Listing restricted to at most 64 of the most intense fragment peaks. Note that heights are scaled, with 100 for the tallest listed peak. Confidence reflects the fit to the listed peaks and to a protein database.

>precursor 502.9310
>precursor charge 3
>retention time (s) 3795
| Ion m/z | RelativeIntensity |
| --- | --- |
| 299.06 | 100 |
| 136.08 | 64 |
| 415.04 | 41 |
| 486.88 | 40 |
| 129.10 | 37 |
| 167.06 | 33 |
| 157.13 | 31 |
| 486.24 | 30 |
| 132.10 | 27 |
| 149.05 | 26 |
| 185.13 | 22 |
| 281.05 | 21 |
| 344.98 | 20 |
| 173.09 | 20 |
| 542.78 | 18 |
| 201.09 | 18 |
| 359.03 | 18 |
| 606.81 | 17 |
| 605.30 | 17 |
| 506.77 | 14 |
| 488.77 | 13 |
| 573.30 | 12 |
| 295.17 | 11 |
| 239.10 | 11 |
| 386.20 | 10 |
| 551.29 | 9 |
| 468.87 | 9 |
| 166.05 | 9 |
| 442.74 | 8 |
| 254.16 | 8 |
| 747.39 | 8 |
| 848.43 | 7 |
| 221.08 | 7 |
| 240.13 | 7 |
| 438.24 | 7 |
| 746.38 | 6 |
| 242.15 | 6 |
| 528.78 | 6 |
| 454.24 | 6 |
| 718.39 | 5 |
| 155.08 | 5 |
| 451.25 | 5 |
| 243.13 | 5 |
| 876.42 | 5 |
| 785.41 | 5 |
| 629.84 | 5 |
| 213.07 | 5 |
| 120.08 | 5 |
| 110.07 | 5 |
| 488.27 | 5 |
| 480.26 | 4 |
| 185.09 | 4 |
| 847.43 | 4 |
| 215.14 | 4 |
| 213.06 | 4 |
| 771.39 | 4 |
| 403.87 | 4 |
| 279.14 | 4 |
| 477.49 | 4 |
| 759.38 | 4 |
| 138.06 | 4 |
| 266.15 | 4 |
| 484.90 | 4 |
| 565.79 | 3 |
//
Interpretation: AEPRPPHGELQYL
Probability correct: 0.99
Mods: none
Molecular formula: C68H103N19O20
Theoretical neutral mass: 1505.7627 Da
Precursor error: +5.6 ppm
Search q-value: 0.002
Protein: Thymidylate synthase (TYMS, P04818)
Taxon: Homo sapiens
Observed mass: 1505.771 Da
Order not shown by the fragments: A1-E2, P3-R4, P6-H7, G8-E9
Fragment annotation: 132.10 y1, 295.17 y2, 201.09 b2, 454.24 b4, 551.29 b5, 785.41 b7, 486.24 b9(2+), 542.78 b10(2+), 606.81 b11(2+), 173.09 a2, 480.26 int EPRP, 110.07 imm(H), 136.08 imm(Y)

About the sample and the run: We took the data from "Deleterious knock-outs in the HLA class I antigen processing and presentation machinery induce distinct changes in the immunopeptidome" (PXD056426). The sample material stems from Homo sapiens. The sample: strain: HAP1; material: cultured cells; extract: HLA class I immunopeptides (W6/32 immunoprecipitation). The peptides were measured without protease digestion. Which instrument and fragmentation? Q Exactive HF and HCD.